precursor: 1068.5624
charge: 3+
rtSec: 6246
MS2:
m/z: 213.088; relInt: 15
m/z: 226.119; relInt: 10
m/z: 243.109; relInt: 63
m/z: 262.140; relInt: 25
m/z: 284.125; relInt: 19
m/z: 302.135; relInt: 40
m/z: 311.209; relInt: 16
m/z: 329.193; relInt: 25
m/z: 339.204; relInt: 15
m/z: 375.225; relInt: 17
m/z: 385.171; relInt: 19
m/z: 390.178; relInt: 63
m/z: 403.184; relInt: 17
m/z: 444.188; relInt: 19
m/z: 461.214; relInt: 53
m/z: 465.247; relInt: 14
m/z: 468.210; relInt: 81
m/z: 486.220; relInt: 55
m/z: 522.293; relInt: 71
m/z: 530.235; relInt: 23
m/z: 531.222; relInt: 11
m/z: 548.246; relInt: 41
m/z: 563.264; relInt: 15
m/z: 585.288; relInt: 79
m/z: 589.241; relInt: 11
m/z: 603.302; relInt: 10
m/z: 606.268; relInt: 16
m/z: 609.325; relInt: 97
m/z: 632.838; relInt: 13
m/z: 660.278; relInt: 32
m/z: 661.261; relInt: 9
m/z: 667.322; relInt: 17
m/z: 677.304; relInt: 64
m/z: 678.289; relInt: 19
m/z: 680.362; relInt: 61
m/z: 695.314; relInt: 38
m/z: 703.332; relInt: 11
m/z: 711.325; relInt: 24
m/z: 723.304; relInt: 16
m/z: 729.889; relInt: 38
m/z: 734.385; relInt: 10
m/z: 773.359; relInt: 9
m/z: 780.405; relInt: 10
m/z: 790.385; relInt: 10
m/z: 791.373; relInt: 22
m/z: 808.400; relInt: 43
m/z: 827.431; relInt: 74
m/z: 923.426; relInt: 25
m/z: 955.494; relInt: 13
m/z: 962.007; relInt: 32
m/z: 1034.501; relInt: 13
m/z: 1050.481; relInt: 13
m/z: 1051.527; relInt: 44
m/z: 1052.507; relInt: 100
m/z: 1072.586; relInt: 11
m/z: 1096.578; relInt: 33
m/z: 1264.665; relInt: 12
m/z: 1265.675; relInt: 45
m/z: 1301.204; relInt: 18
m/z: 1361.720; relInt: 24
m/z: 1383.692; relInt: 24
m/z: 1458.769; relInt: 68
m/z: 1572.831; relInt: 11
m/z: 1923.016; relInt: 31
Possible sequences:
  (+42.01)-STATTVAPAGIPATPGPVNPPPPEVSNPSKPGR - 0.90
PTMs: acetylation on the N-terminus | Elemental formula: C141H227N39O46 | Calculated monoisotopic mass: 3202.6622 Da | Backbone bonds with an ion: 11 of 32 | Protein: Bromodomain-containing protein 3 (BRD3, Q15059) | Protein's organism: Homo sapiens | Neutral mass: 3202.665 Da | Order not fixed by the main ion series: S1-A3, T5-V6, P8-I11, P12-T14, P15-V18, P22-K30, P31-R33
Annotation:
- 213.088: b2-H2O
- 226.119: int PAG
- 284.125: b3-H2O
- 302.135: b3
- 329.193: y3
- 339.204: int VAPA
- 385.171: b4-H2O
- 403.184: b4
- 465.247: int PGPVN
- 486.220: b5-H2O
- 585.288: b6-H2O
- 603.302: b6
- 632.838: y12++
- 729.889: y14++
- 827.431: y16-H2O++
- 962.007: y19++
- 1096.578: y22++
- 1264.665: y12
- 1265.675: y26++
- 1301.204: y27++
- 1361.720: y13
- 1458.769: y14
- 1572.831: y15
- 1923.016: y19

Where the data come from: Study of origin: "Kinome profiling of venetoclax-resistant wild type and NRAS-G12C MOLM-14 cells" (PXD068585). Species sampled: Homo sapiens. Recorded for this sample: strain: MOLM-14; material: cells; genotype: NRAS G12C; extract: multiplexed kinase inhibitor bead enrichment. The peptides come from proteins digested with trypsin. The peptide ions were fragmented by HCD; the mass spectrometer was Q Exactive HF.